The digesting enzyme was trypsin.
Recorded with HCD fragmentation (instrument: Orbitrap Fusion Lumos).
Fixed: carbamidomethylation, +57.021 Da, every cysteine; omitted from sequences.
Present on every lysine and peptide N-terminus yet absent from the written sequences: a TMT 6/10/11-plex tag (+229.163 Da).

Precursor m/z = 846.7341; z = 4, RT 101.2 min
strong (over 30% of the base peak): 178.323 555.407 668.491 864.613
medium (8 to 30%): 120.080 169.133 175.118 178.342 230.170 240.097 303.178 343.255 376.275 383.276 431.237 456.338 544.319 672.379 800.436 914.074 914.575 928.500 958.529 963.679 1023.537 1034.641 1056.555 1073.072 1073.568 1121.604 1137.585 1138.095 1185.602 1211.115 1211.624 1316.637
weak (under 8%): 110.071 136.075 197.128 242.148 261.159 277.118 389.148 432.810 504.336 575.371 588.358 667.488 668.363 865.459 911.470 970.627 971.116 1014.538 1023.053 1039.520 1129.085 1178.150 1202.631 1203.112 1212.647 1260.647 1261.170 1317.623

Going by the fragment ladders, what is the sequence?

In neutral form, the 4+ precursor at m/z 846.7341 has a mass of 3382.907 Da.

y series, read from the C-terminus, beginning at water plus a proton (19.018):
y1 175.118: +156.100 = R
y2 303.178: +128.060 = Q
y3 431.237: +128.059 = Q
y4 544.319: +113.082 = L/I
y5 672.379: +128.060 = Q
y6 800.436: +128.057 = Q
y7 928.500: +128.064 = Q
y8 1056.555: +128.055 = Q
y9 1185.602: +129.047 = E
y10 1316.637: +131.035 = M
From: last y ion; to: whole peptide (MH+); difference: 2067.28 = an open gap

b series, N-terminal end first, starting from the mass of a proton (1.007):
b1 343.255: +342.248 = L/I with the terminal +229.16
b2 456.338: +113.083 = L/I
b3 555.407: +99.069 = V
b4 668.491: +113.084 = L/I
b6 864.613: +196.122 = tentatively P + V, order unknown
b7 963.679: +99.066 = V

The complement of y 1316.637 lies 1104.61 from b 963.679: an open gap

These steps get as far as LLVL[196.122 Da]V[1104.61 Da]MEQQQQLQQR, leaving the gaps open. Mass does not tell L from I, so L stands for either.

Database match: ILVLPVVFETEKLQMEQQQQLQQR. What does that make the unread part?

PV accounts for the 196.122 gap (calc. 196.121).
FETEK(tmt)LQ accounts for the 1104.61 gap (calc. 1104.602).
Total: 3382.905 Da calculated, 3382.907 Da from the precursor.

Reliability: 0.99
Peak annotations:
- 668.49: b4
- 555.41: b3
- 864.61: b6
- 230.17: intact tag
- 120.08: immonium F
- 1211.62: y17++ iso1
- 456.34: b2
- 963.68: b7
- 672.38: y5
- 431.24: y3
- 1056.56: y8
- 800.44: y6
- 1138.10: y16++ iso1
- 1073.57: y15++ iso1
- 914.58: b12++ iso1
- 928.50: y7
- 544.32: y4
- 175.12: y1
- 1034.64: b14++
- 1211.12: y17++
- 169.13: int PV-CO
- 1316.64: y10
- 1185.60: y9
- 343.26: b1
- 914.07: b12++
- 303.18: y2
- 1073.07: y15++
- 1137.59: y16++
- 1039.52: y8-NH3
- 197.13: int PV
- 588.36: int TEK
- 277.12: int FE
- 911.47: y7-NH3
- 1129.09: y16-NH3++
- 242.15: int LQ
- 1260.65: y18++
- 970.63: b13++
- 389.15: int QME